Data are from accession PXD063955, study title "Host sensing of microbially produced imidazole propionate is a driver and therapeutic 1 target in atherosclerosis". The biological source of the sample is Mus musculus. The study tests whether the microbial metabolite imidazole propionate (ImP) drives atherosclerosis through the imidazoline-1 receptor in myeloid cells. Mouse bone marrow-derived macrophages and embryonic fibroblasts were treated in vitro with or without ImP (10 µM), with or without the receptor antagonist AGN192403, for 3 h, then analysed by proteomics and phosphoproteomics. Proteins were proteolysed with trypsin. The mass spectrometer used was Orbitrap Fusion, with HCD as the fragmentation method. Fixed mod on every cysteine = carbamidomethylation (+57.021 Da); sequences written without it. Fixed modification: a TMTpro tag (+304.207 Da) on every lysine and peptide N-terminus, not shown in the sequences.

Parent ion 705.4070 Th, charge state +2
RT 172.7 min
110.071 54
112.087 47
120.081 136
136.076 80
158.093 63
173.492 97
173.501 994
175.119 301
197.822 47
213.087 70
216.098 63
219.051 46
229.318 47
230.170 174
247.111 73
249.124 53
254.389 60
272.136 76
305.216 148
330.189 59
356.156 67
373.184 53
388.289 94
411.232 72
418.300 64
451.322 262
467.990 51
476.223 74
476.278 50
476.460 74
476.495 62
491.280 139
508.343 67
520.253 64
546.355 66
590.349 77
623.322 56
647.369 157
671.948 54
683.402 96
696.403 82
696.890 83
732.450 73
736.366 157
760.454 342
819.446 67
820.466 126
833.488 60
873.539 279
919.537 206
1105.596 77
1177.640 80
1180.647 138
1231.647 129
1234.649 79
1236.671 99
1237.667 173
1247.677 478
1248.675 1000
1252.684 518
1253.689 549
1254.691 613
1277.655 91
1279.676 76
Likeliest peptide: GEVGLLFTNR [99%]
Formula: C57[13C]7H105N15[15N]2O18; Calculated mass: 1408.7999 Da; Precursor error: -0.3 ppm; Share of listed intensity explained: 24%; Order taken from the database: G1-E2, F7-N9
Peak labels:
110.071 54 <unassigned>
112.087 47 <imm(R-17)>
120.081 136 <imm(F)>
136.076 80 <unassigned>
158.093 63 <y1-17>
173.492 97 <unassigned>
173.501 994 <unassigned>
175.119 301 <y1>
197.822 47 <unassigned>
213.087 70 <unassigned>
216.098 63 <unassigned>
219.051 46 <unassigned>
229.318 47 <unassigned>
230.170 174 <unassigned>
247.111 73 <unassigned>
249.124 53 <unassigned>
254.389 60 <unassigned>
272.136 76 <y2-17>
305.216 148 <intact tag>
330.189 59 <unassigned>
356.156 67 <unassigned>
373.184 53 <y3-17>
388.289 94 <unassigned>
411.232 72 <unassigned>
418.300 64 <unassigned>
451.322 262 <unassigned>
467.990 51 <unassigned>
476.223 74 <unassigned>
476.278 50 <unassigned>
476.460 74 <unassigned>
476.495 62 <unassigned>
491.280 139 <b2>
508.343 67 <unassigned>
520.253 64 <y4-17>
546.355 66 <unassigned>
590.349 77 <b3>
623.322 56 <unassigned>
647.369 157 <b4>
671.948 54 <unassigned>
683.402 96 <unassigned>
696.403 82 <parent-18(2+)>
696.890 83 <parent-17(2+)>
732.450 73 <unassigned>
736.366 157 <unassigned>
760.454 342 <b5>
819.446 67 <unassigned>
820.466 126 <y7>
833.488 60 <unassigned>
873.539 279 <b6>
919.537 206 <y8>
1105.596 77 <unassigned>
1177.640 80 <unassigned>
1180.647 138 <unassigned>
1231.647 129 <unassigned>
1234.649 79 <unassigned>
1236.671 99 <unassigned>
1237.667 173 <unassigned>
1247.677 478 <unassigned>
1248.675 1000 <unassigned>
1252.684 518 <unassigned>
1253.689 549 <unassigned>
1254.691 613 <unassigned>
1277.655 91 <unassigned>
1279.676 76 <unassigned>